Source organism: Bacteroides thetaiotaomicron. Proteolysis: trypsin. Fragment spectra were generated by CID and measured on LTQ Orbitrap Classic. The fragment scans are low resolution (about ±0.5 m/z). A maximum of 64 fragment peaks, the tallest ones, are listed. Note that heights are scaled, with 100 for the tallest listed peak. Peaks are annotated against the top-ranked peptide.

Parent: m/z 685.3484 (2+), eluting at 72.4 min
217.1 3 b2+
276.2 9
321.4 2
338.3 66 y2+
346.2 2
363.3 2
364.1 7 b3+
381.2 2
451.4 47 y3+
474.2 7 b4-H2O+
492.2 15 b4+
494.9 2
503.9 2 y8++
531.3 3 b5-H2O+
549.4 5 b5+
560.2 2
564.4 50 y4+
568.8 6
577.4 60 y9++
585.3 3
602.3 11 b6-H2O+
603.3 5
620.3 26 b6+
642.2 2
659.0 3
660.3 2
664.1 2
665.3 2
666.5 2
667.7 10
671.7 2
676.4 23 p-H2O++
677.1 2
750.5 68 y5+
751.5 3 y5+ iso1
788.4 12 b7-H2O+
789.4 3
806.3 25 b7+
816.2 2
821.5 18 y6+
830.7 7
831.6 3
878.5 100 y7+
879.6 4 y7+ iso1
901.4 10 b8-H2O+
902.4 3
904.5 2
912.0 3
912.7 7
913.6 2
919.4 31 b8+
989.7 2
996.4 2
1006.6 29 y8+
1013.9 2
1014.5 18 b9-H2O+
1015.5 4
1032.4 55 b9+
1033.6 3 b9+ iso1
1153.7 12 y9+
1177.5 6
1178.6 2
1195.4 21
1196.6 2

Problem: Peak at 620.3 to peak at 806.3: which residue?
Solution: With a residue mass of 186.1, tryptophan (W) matches the gap of 186.0.

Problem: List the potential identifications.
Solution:
  TDFQGAWLLYR | 0.99